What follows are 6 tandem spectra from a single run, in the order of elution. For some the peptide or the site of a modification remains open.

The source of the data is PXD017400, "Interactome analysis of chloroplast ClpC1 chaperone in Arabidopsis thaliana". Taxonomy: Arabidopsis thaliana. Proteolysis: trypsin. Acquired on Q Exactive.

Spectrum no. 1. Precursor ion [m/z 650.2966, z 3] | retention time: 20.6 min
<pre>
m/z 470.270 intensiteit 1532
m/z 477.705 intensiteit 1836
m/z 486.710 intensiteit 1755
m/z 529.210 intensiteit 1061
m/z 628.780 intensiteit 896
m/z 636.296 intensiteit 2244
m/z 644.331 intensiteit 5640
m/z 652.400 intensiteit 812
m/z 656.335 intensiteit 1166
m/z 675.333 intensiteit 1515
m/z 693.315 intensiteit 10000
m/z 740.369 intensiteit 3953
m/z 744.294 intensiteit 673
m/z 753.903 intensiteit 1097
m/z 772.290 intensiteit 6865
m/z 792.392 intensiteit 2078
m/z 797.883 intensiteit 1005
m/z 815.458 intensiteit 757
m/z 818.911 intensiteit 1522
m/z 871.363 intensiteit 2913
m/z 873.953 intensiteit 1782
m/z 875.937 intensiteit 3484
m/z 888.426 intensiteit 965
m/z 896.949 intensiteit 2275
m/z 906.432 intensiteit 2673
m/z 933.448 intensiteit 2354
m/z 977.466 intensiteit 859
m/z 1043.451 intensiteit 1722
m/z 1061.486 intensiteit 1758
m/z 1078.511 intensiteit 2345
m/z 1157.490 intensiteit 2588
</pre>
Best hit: M(+15.99)VGE(-18.01)NNEVTANVGGGSSSNK (25%); alternatively M(+15.99)VGENNE(-18.01)VTANVGGGSSSNK (10%); alternatively other (65%)
These differ only in where the modification sits.
Fragment assignments (top candidate): {"529.210": "b5", "636.296": "y7", "693.315": "y8", "744.294": "a7", "772.290": "b7", "792.392": "y9", "871.363": "b8", "888.426": "y10-H2O", "906.432": "y10", "977.466": "y11", "1043.451": "b10", "1061.486": "y12-NH3", "1078.511": "y12", "1157.490": "b11"}

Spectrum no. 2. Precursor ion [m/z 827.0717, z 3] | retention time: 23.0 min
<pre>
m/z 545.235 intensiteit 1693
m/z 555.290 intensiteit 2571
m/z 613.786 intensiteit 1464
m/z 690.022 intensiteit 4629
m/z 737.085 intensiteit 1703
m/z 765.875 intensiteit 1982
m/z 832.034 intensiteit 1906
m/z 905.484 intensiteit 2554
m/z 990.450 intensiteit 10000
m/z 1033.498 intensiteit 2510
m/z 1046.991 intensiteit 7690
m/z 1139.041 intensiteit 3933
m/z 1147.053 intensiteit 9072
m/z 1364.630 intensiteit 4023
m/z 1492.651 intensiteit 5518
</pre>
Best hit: GKPGQSPGPVSEENQKDDEILSPA (90%)
Modifications: none | Mass error: +2.4 ppm | Cleavage: one end was not made by the enzyme
Fragment assignments: {"555.290": "b6", "905.484": "b10", "990.450": "b19(2+)", "1046.991": "b20(2+)", "1139.041": "y22-NH3(2+)", "1147.053": "b22(2+)", "1364.630": "b14"}

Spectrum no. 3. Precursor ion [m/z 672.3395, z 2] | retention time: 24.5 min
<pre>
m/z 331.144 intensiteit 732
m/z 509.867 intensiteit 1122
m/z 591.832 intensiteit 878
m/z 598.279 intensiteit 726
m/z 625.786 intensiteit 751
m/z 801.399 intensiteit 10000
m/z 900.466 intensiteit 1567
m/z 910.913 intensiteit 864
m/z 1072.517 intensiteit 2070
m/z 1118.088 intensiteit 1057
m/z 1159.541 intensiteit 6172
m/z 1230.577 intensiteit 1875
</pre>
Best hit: IASGDVPET(+27.99)IEGK (35%); alternatively other (65%)
Fragment assignments: {"801.399": "y7", "900.466": "y8", "1072.517": "y10", "1159.541": "y11", "1230.577": "y12"}

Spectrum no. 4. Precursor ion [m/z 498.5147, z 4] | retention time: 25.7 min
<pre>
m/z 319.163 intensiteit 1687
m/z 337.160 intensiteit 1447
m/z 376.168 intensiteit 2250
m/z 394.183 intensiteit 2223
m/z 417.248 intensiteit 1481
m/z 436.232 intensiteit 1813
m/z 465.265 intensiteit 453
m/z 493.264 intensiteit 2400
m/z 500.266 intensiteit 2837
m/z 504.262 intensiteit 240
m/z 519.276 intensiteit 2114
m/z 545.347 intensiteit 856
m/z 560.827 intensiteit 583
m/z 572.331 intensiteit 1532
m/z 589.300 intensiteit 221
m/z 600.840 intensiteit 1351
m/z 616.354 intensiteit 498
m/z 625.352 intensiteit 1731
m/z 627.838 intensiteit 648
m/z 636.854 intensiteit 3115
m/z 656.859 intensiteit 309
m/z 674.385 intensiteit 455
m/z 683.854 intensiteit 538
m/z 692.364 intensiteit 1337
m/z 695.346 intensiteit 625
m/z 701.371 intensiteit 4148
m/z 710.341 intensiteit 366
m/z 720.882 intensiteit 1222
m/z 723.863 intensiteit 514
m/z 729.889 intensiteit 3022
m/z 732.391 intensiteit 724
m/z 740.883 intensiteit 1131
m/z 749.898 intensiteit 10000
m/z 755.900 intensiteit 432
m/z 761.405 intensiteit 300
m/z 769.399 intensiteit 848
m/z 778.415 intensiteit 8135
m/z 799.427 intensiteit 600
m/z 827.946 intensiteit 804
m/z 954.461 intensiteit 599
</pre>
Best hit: HAQVPE(+57.02)EARELEKELR (50%); alternatively (+57.02)-HAQVPEEARELEKELR (10%); alternatively H(+57.02)AQVPEEARELEKELR (5%); alternatively other (35%)
These differ only in where the modification sits.
Fragment assignments (top candidate): {"337.160": "b3", "417.248": "y3", "436.232": "b4", "519.276": "y12(3+)", "545.347": "y4", "572.331": "y9(2+)", "627.838": "y10-H2O(2+)", "636.854": "y10(2+)", "674.385": "y5", "720.882": "y11-H2O(2+)", "723.863": "b12(2+)", "729.889": "y11(2+)", "769.399": "y12-H2O(2+)", "778.415": "y12(2+)", "827.946": "y13(2+)"}

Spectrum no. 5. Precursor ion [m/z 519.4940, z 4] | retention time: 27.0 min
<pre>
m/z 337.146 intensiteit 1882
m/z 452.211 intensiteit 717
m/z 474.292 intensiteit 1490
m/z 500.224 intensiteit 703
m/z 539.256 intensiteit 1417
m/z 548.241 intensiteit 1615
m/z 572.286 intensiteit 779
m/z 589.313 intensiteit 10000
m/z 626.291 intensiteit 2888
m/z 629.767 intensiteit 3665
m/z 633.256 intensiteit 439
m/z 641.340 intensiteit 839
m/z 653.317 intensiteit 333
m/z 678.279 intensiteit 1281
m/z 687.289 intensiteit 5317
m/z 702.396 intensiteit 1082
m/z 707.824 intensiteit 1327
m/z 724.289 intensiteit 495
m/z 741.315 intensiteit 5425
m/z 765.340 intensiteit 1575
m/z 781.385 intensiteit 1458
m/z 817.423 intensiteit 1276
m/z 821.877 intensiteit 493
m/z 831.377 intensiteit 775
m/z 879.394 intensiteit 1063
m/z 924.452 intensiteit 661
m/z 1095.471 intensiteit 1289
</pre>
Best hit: RIGFDLDYD(-18.01)EKDSSYNR (60%); alternatively RIGFDLDYDE(-18.01)KDSSYNR (25%)
These differ only in where the modification sits.
Fragment assignments (top candidate): {"474.292": "b4", "539.256": "y4", "548.241": "y9(2+)", "572.286": "b5-NH3", "589.313": "b5", "626.291": "y5", "629.767": "y10(2+)", "678.279": "y11-H2O(2+)", "687.289": "y11(2+)", "702.396": "b6", "724.289": "y6-NH3", "741.315": "y6", "817.423": "b7", "1095.471": "y9"}

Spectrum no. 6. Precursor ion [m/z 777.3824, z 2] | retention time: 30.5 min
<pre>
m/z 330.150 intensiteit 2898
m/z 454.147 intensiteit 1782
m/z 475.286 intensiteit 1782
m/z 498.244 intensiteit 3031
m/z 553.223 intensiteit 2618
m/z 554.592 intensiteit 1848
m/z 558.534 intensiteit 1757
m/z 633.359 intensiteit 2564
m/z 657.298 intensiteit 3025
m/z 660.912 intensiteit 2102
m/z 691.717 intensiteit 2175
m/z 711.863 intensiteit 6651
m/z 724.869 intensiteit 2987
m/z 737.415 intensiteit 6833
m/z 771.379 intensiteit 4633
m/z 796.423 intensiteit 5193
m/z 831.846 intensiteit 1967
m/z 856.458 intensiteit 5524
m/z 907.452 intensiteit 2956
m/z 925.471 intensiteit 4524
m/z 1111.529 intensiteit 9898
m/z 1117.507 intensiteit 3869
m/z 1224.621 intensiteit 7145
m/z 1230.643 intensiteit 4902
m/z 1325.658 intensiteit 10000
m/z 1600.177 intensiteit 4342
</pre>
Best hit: MPTLE(+57.02)EYGTNLTK (75%); alternatively other (25%)
Fragment assignments: {"330.150": "b3", "475.286": "y4", "633.359": "y6", "711.863": "y12(2+)", "796.423": "y7", "907.452": "y8-H2O", "925.471": "y8", "1111.529": "y9", "1224.621": "y10", "1325.658": "y11"}